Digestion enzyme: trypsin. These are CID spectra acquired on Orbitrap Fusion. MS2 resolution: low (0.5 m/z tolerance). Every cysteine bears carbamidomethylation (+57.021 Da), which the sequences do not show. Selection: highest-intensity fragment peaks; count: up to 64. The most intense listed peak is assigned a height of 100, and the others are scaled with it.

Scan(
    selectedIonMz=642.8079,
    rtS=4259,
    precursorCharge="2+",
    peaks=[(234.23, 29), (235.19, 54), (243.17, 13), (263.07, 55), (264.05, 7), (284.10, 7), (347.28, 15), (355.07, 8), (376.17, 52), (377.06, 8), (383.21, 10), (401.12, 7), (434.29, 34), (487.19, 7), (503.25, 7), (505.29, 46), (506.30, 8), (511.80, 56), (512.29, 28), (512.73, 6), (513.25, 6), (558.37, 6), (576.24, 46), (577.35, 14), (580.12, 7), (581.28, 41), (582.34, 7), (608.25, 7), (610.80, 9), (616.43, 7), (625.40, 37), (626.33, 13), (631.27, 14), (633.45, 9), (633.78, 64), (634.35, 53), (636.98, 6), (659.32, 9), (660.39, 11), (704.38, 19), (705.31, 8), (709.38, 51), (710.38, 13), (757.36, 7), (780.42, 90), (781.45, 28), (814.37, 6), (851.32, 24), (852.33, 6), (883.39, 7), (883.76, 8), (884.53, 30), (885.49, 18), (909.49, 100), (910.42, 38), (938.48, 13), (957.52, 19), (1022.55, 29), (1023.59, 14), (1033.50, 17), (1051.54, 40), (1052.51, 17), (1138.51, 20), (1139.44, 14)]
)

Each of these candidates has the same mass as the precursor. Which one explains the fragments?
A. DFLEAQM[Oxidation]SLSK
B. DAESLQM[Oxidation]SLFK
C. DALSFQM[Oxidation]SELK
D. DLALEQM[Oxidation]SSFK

A (DFLEAQM[Oxidation]SLSK).

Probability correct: 99%
Ion assignments:
y2	234.23
a2	235.19
b2	263.07
y3	347.28
b3	376.17
b3 isotope	377.06
y4	434.29
b4-H2O	487.19
b4	505.29
b4 isotope	506.30
y9++	511.80
b5-H2O	558.37
b5	576.24
b5 isotope	577.35
y5	581.28
y5 isotope	582.34
precursor-H2O++	633.78
b6	704.38
b6 isotope	705.31
y6	709.38
y6 isotope	710.38
y7	780.42
y7 isotope	781.45
b7	851.32
b7 isotope	852.33
y8	909.49
y8 isotope	910.42
b8	938.48
y9	1022.55
y9 isotope	1023.59
b9-H2O	1033.50
b9	1051.54
b9 isotope	1052.51
b10	1138.51
b10 isotope	1139.44